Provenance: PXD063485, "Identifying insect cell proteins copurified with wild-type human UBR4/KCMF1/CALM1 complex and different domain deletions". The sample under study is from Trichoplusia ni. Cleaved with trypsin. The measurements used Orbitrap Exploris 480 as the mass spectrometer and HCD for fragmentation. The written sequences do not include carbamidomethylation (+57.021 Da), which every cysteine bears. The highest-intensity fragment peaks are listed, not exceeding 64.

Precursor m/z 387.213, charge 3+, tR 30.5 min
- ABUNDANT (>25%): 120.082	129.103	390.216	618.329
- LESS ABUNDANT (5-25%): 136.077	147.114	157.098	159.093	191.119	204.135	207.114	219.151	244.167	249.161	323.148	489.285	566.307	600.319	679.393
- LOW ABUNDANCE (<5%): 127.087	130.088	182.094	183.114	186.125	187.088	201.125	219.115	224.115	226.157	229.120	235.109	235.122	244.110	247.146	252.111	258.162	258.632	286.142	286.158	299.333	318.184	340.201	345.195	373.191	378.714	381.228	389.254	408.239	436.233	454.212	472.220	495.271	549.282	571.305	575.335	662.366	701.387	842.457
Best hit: VFAYIANHPK, 0.99
Chemical formula: C56H82N14O13
Calculated monoisotopic mass: 1158.6186 Da
Bond coverage: 8 of 9
Source protein: TD and POZ domain-containing protein 5-like (LOC113494595, A0A7E5VKI1)
Order not fixed by the main ion series: V1-F2
Fragment matches: y1 (147.114) | y2 (244.167) | y3 (381.228) | y3^2 (191.119) | y4 (495.271) | y5 (566.307) | y6 (679.393) | y6^2 (340.201) | y7 (842.457) | b2 (247.146) | b3 (318.184) | y1-18 (129.103) | y1-17 (130.088) | y2-18 (226.157) | y5-17 (549.282) | y6-17 (662.366) | a2 (219.151) | int(ANH) (323.148) | int(IANH) (436.233) | F immonium (120.082) | Y immonium (136.077)